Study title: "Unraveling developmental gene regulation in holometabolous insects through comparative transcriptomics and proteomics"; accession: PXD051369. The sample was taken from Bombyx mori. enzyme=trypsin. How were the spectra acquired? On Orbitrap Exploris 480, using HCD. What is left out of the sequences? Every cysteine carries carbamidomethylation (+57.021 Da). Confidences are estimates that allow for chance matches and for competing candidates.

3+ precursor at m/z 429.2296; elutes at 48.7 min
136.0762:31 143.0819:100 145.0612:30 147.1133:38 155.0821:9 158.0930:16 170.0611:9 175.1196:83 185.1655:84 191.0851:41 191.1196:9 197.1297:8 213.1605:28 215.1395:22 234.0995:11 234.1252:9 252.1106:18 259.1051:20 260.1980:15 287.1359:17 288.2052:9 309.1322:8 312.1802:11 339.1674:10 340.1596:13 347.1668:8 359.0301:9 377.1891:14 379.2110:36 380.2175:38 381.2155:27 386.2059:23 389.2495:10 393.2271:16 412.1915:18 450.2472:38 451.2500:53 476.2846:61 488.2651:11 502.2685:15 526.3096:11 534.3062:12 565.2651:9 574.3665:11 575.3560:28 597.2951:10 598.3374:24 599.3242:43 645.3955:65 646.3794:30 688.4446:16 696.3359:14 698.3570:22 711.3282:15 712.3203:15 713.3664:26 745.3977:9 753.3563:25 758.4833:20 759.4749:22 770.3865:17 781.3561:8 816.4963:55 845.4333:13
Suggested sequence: SMGGHGALVSTLR
Posterior probability: 0.99
Close rivals: none found
Calculated mass: 1284.6609 Da; Error: +4.7 ppm; Share of listed intensity explained: 28%; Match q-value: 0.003; Order taken from the database: S1-M2, G3-H5
Identified fragments:
136.0762 31 unknown
143.0819 100 unknown
145.0612 30 unknown
147.1133 38 unknown
155.0821 9 unknown
158.0930 16 y1-NH3
170.0611 9 unknown
175.1196 83 y1
185.1655 84 unknown
191.0851 41 a2
191.1196 9 unknown
197.1297 8 unknown
213.1605 28 unknown
215.1395 22 unknown
234.0995 11 unknown
234.1252 9 unknown
252.1106 18 internal GGH
259.1051 20 unknown
260.1980 15 unknown
287.1359 17 unknown
288.2052 9 y2
309.1322 8 internal GGHG
312.1802 11 unknown
339.1674 10 unknown
340.1596 13 unknown
347.1668 8 b8-H2O^2
359.0301 9 unknown
377.1891 14 unknown
379.2110 36 internal HGAL
380.2175 38 unknown
381.2155 27 unknown
386.2059 23 unknown
389.2495 10 y3
393.2271 16 unknown
412.1915 18 unknown
450.2472 38 unknown
451.2500 53 unknown
476.2846 61 y4
488.2651 11 unknown
502.2685 15 unknown
526.3096 11 unknown
534.3062 12 y11^2
565.2651 9 unknown
574.3665 11 unknown
575.3560 28 y5
597.2951 10 unknown
598.3374 24 unknown
599.3242 43 unknown
645.3955 65 unknown
646.3794 30 unknown
688.4446 16 y6
696.3359 14 unknown
698.3570 22 unknown
711.3282 15 b8
712.3203 15 unknown
713.3664 26 unknown
745.3977 9 unknown
753.3563 25 unknown
758.4833 20 unknown
759.4749 22 y7
770.3865 17 unknown
781.3561 8 unknown
816.4963 55 y8
845.4333 13 unknown